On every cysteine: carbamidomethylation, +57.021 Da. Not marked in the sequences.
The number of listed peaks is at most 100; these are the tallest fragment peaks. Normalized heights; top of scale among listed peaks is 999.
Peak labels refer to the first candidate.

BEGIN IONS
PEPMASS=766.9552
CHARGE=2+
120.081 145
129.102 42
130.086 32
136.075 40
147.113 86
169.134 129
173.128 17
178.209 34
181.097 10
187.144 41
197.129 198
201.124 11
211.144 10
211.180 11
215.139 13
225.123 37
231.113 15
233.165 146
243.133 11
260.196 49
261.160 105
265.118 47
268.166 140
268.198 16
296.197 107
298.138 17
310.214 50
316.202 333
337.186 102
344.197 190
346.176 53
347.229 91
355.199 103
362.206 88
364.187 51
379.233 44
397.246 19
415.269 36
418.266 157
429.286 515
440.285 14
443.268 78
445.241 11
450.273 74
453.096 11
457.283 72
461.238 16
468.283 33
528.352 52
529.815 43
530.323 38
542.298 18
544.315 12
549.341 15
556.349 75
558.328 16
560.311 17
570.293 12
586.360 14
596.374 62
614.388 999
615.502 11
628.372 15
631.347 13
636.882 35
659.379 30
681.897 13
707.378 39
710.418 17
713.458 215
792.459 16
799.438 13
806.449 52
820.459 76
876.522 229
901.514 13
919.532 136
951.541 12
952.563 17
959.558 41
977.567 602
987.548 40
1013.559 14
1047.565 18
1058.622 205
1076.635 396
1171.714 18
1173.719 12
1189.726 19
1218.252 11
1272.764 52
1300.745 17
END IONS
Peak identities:
120.081	imm(F)
129.102	y1-H2O
130.086	y1-NH3
136.075	imm(Y)
147.113	y1
169.134	internal T[Dehydrated]L-CO
173.128	internal VT-CO
197.129	internal T[Dehydrated]L
201.124	internal VT
231.113	internal FT[Dehydrated]
233.165	a2
260.196	y2
261.160	b2
265.118	internal TY
268.166	internal PVA
296.197	internal T[Dehydrated]LV
316.202	a3
344.197	b3
346.176	internal VTY-H2O
347.229	y3
355.199	internal PVAS
364.187	internal VTY
397.246	internal T[Dehydrated]LVT
418.266	y4
429.286	a4
443.268	internal FT[Dehydrated]LV
457.283	b4
461.238	internal TYVP
468.283	internal PVASI
528.352	a5
529.815	y10-H2O++
556.349	b5
586.360	y11-H2O++
596.374	y6-H2O
614.388	y6
628.372	y12-NH3++
636.882	y12++
710.418	y13++
713.458	y7
820.459	b7
876.522	y8
901.514	b8-H2O
919.532	b8
959.558	y9-H2O
977.567	y9
1058.622	y10-H2O
1076.635	y10
1171.714	y11-H2O
1189.726	y11
1272.764	y12
Possible identities:
* LFT[Dehydrated]LVTYVPVASIK, long shot
Neutral mass: 1531.896 Da

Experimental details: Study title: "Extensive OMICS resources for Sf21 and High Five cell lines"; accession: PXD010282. Species in the dataset: Spodoptera frugiperda and Trichoplusia ni. The sample: strain: High Five; material: cells; extract: tryptic peptides, high pH reversed-phase prefractionated; method: MaxQuant Andromeda peak list, HCD FTMS. Enzyme used for proteolysis: trypsin. Note that fragments of known charge are reported as if singly charged.